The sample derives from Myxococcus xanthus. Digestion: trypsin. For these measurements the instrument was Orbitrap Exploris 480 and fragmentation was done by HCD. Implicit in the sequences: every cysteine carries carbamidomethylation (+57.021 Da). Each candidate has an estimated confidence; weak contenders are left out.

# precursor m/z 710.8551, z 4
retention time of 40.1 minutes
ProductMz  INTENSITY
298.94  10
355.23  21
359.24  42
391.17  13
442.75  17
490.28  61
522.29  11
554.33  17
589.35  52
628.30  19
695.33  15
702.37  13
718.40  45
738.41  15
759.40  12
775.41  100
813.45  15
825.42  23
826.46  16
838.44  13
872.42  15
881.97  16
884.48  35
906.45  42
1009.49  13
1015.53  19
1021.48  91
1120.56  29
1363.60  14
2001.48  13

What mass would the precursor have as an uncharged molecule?
M = (m/z − 1.00728) × 4 = 2839.391 Da.

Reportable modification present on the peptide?
No, none to report.

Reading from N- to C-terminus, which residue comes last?
Arginine (R)

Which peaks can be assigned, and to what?
y3 +ALR (359.24), y4 +M (490.28), y5 +V (589.35), y6 +E (718.40), y7 +G (775.41), y8 +M (906.45), y9 +D (1021.48), y10 +V (1120.56), b3 +LIQ (355.23), b5 +AQ (554.33), b8 +STA (813.45), b9 +A (884.48), b10 +M (1015.53)

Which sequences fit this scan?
{"LIQAQSTAAMLTTFNEVDMGEVMALR": "confident, 99%"}

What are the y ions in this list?
y3, y4, y5, y6, y7, y8, y9 and y10.